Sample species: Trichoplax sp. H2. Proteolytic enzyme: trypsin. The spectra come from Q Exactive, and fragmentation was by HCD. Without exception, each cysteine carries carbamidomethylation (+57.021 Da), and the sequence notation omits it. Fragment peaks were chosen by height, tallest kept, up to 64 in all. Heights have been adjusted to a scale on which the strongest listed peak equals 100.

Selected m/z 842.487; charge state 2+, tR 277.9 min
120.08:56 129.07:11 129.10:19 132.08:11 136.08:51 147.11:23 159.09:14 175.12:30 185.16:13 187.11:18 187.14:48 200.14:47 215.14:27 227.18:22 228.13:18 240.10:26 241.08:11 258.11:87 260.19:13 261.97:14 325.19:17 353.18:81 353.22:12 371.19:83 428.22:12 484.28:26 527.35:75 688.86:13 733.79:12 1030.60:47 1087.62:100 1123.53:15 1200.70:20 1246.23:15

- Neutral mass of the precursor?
  In daltons, 1682.959, from (m/z − 1.00728) × 2.

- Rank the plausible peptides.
  * EQLLLGPAYATPAVLK, near certain

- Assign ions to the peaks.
  147.11 y(1); 260.19 y(2); 527.35 y(5); 1030.60 y(10); 1087.62 y(11); 1200.70 y(12); 258.11 b(2); 371.19 b(3); 484.28 b(4); 129.10 y(1)-H2O; 240.10 b(2)-H2O; 241.08 b(2)-NH3; 353.18 b(3)-H2O; 227.18 internal LL; 136.08 immonium Y